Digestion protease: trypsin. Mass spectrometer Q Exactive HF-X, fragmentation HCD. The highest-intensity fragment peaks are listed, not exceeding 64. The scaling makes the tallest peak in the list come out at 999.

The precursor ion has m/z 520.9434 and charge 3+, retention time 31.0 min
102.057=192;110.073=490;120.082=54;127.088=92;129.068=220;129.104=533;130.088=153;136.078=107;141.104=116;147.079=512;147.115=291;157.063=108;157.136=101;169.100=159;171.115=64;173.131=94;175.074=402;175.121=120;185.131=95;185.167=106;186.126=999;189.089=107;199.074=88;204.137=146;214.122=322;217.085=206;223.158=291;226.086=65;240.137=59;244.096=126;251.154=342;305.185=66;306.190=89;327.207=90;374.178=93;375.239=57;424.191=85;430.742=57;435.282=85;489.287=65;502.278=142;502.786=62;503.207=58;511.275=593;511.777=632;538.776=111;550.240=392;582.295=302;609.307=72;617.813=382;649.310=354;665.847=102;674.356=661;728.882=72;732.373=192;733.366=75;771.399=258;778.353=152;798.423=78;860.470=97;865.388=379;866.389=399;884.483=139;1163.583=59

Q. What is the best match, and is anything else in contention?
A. NVLASSEKNENSLR
Certainty: firm, 99%
Other contenders: n/a

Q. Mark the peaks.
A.
imm E 102.057
y1 175.121
a2 186.126
b2 214.122
b3 327.207
y3 375.239
y7++ 430.742
y4 489.287
y9++ 538.776
y10++ 582.295
y11++ 617.813
y12-NH3++ 665.847
y12++ 674.356
y6 732.373
y7 860.470
y10 1163.583

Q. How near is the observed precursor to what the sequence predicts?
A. Calculated m/z: 520.9374; error: +11.5 ppm.

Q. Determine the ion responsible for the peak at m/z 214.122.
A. The ion at m/z 214.122 is b2, corresponding to the first 2 residues (NV), charge 1+.